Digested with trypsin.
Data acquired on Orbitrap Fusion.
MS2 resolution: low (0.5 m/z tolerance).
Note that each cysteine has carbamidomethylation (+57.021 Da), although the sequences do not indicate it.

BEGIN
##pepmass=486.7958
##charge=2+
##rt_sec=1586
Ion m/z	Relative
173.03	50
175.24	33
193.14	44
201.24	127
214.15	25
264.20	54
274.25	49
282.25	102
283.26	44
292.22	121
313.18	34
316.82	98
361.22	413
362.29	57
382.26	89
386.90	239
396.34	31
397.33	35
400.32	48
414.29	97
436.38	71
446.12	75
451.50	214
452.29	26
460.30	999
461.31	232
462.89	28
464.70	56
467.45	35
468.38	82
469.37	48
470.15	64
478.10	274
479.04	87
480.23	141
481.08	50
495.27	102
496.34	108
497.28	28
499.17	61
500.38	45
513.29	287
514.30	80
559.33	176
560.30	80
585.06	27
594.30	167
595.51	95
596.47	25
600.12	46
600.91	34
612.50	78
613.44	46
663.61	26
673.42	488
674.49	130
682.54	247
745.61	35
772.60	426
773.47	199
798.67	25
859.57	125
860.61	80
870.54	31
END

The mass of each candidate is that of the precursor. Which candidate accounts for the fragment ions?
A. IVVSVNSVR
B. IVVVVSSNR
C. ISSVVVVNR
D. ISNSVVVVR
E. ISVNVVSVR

E fits best.

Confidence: confident
Matched peaks: 460.30 = y4 | 673.42 = y6 | 772.60 = y7 | 361.22 = y3 | 513.29 = b5 | 478.10 = precursor-H2O^2 | 386.90 = y7^2 | 461.31 = y4 13C | 773.47 = y7 13C | 559.33 = y5 | 594.30 = b6-H2O | 674.49 = y6 13C | 201.24 = b2 | 859.57 = y8 | 496.34 = b5-NH3 | 282.25 = b3-H2O | 495.27 = b5-H2O | 414.29 = b4 | 560.30 = y5 13C | 860.61 = y8 13C | 514.30 = b5 13C | 612.50 = b6 | 362.29 = y3 13C | 274.25 = y2 | 175.24 = y1 | 396.34 = b4-H2O | 497.28 = b5-NH3 13C